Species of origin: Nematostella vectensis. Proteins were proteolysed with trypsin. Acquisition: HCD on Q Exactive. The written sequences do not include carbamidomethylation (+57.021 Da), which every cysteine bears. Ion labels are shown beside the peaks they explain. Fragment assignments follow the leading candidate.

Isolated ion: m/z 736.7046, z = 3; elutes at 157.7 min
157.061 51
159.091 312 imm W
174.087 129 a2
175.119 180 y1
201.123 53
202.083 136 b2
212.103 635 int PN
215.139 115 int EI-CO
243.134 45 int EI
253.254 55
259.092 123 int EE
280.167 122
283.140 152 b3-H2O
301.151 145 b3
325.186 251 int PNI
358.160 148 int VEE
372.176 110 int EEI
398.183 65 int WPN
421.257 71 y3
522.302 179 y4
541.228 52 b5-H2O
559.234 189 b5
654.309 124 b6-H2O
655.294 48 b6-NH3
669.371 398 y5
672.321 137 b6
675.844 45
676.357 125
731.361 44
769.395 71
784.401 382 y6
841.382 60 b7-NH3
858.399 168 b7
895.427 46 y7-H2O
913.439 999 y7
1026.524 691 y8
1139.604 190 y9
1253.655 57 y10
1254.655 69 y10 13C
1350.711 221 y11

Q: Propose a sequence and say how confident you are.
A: NSVEEIWPNIIEDFTFVR
Reliability: 99%

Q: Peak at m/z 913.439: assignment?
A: m/z 913.439 is y7: the last 7 residues (EDFTFVR), charge 1+.